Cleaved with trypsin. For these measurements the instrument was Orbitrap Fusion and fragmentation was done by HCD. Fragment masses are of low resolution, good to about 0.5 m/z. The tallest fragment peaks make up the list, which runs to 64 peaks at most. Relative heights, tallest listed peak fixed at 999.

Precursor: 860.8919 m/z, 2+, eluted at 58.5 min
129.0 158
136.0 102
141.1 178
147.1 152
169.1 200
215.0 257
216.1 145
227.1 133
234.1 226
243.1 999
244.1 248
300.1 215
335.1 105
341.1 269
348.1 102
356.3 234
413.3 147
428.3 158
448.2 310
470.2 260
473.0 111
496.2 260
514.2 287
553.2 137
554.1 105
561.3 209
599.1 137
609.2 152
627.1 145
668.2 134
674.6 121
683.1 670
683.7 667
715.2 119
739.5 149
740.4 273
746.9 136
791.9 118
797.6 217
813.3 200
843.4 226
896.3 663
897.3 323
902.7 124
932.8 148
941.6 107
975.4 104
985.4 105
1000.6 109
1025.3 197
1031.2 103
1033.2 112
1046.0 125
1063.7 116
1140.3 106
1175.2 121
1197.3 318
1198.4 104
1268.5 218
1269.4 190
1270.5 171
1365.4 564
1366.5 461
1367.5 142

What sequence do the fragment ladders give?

Given a precursor m/z of 860.8919 and a charge of 2+, the neutral mass equals 1719.769 Da.

y ladder, starting at 19.018 for water plus a proton, read from the C-terminus:
y1 147.1: +128.1 = K/Q
y2 234.1: +87.0 = S
y3 335.1: +101.0 = T
y5 553.2: +218.1 = a mass that would fit A + F, or A + M(+15.99), or C + D, or M + S
y6 668.2: +115.0 = D
y8 896.3: +228.1 = a mass that would fit D + L/I, or E + V, or M + P, or N + N
y9 1025.3: +129.0 = E
y10 1140.3: +115.0 = D
y11 1197.3: +57.0 = G
y12 1268.5: +71.2 = A
y13 1365.4: +96.9 = P
Remaining mass between the last y ion and MH+: 355.4 = residues not identified by this step

For the b series, read from the N-terminus and start from a proton (1.007):
b2 243.1: +242.1 = a mass that would fit E + L/I, or K/Q + N
b3 356.3: +113.2 = L/I

These singly charged ions give only part of the sequence: (242.1 Da)LPAGDE(228.1 Da)D(218.1 Da)TS(K/Q). Mass does not tell L from I, so L stands for either.

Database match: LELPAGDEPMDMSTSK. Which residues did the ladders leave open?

The gap of 242.1 is LE, calculated 242.127.
The gap of 228.1 is PM, calculated 228.093.
The gap of 218.1 is MS, calculated 218.073.
Whole peptide: calculated 1719.770 Da, measured 1719.769.

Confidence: 99%
Fragment assignments:
ion	m/z
y1-H2O	129.0
y1	147.1
a2	215.0
y2	234.1
b2	243.1
y3	335.1
b3	356.3
a5	496.2
y5	553.2
y11++	599.1
y6	668.2
y13++	683.1
y8	896.3
y8 isotope	897.3
y9	1025.3
y10	1140.3
y11	1197.3
y11 isotope	1198.4
y12	1268.5
y12 isotope	1269.4
y13	1365.4
y13 isotope	1366.5